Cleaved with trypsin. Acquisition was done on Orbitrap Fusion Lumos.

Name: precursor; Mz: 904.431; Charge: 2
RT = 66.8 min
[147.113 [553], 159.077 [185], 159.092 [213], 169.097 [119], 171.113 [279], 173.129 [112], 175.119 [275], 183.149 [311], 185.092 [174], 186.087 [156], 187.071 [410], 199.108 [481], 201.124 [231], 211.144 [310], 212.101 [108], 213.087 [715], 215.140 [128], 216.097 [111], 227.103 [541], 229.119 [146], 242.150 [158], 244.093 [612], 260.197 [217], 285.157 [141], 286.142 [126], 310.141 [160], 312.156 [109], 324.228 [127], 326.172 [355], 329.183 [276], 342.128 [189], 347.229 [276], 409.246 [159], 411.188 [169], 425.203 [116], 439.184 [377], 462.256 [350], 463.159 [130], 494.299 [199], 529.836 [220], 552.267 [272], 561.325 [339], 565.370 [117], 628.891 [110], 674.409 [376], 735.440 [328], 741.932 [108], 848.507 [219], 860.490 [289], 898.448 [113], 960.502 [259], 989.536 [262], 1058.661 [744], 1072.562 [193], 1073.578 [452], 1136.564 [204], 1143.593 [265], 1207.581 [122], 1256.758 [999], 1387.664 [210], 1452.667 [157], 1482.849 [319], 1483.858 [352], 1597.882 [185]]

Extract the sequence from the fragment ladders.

Precursor at m/z 904.431 and 2+, hence neutral mass 1806.847 Da.

y ions: C-terminus first, starting mass water plus a proton (19.018):
y1 147.113: +128.095 = K
y2 260.197: +113.084 = L/I
y3 347.229: +87.032 = S
y4 462.256: +115.027 = D
y5 561.325: +99.069 = V
y6 674.409: +113.084 = L/I
y7 860.490: +186.081 = W
y8 989.536: +129.046 = E
y9 1136.564: +147.028 = M(+15.99)
Difference between MH+ and the last y ion: 671.29 = a gap of unknown composition

b ions: N-terminus first, starting mass one proton (1.007):
b? 187.071: +186.064 = a gap that may be W, or A + D, or E + G (this step gives no order)
b? 244.093: +57.022 = G

Given the precursor mass, the b ion at 244.093 and the y ion at 1136.564 break bonds that are 428.20 apart: a gap of unknown composition

Combined: [186.064 Da]G[428.20 Da]M(ox)EWLVDSLK. These steps give only the mass of each gap. Mass does not tell L from I, so L stands for either.

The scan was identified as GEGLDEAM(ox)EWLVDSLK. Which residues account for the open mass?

The gap of 186.064 is GE, calculated 186.064.
The gap of 428.20 is LDEA, calculated 428.191.
Its calculated mass is 1806.835 Da, and the precursor gives 1806.847.

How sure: 99%
Ions assigned:
147.11  y1
260.20  y2
347.23  y3
462.26  y4
561.33  y5
674.41  y6
860.49  y7
989.54  y8
1136.56  y9
187.07  b2
244.09  b3
1072.56  y9-CH4SO
159.08  a2
216.10  a3
286.14  GLD internal
159.09  Imm-W